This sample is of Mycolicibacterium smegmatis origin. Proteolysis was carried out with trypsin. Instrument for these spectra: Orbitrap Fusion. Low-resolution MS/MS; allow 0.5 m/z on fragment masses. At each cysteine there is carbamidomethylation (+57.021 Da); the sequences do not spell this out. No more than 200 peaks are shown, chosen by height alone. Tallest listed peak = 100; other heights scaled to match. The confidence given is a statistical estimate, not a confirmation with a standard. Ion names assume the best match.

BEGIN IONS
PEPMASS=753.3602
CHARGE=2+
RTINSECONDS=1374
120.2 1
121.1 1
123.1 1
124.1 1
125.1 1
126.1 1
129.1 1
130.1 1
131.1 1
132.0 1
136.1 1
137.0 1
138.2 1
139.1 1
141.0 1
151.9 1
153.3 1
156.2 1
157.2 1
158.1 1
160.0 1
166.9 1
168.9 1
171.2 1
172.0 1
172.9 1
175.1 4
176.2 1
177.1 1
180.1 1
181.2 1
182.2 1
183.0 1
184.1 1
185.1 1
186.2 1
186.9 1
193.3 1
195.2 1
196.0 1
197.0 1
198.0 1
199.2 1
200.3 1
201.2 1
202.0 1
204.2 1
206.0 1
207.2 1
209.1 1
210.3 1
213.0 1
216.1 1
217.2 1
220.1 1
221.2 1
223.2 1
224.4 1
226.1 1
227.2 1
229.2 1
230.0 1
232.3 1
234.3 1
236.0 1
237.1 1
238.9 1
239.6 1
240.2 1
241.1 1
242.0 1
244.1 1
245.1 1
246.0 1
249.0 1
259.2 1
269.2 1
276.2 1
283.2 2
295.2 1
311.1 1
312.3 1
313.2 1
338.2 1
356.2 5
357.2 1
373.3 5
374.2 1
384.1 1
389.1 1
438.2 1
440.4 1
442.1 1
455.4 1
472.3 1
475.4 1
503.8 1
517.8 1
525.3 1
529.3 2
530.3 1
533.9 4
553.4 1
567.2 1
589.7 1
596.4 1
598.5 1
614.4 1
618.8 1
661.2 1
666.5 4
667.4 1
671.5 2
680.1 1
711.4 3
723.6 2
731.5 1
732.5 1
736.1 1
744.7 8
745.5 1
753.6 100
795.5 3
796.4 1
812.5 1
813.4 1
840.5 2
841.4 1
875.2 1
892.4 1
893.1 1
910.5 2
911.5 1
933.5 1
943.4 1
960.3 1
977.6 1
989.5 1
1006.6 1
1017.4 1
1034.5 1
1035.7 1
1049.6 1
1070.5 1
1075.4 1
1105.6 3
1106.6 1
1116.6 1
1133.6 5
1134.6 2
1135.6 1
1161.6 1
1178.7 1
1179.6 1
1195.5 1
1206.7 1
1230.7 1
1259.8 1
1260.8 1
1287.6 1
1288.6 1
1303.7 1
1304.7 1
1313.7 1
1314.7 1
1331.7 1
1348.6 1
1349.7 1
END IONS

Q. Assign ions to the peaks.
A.
ion	m/z
y1+ +R	175.1
y2+ +T	276.2
y3+ +P	373.3
y4+ +V	472.3
y5+ +G	529.3
y6+ +H	666.5
y7+ +E	795.5
y8+ +D	910.5
y9++ +R	533.9
y10++ +E	598.5
y11++ +Y	680.1
b2+ +FY	311.1
b3+ +E	440.4
b4+ +R	596.4
b5+ +D	711.4
b6+ +E	840.5
b7+ +H	977.6
b8+ +G	1034.5
b8++	517.8
b9+ +V	1133.6
b11+ +PT	1331.7
y1-H2O+	157.2
y2-NH3+	259.2
y4-NH3+	455.4
y8-H2O+	892.4
y9-NH3+	1049.6
y10-NH3+	1178.7
b8-NH3+	1017.4
b9-NH3+	1116.6
b11-H2O+	1313.7
a2+	283.2
a6+	812.5
a11+	1303.7
precursor-H2O++	744.7
Y immonium	136.1
y3+ isotope	374.2
y5+ isotope	530.3
y6+ isotope	667.4
y7+ isotope	796.4
b6+ isotope	841.4
y8+ isotope	911.5
b8+ isotope	1035.7
b9+ isotope	1134.6
y10-NH3+ isotope	1179.6

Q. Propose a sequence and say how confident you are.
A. {"FYERDEHGVPTR": "99%"}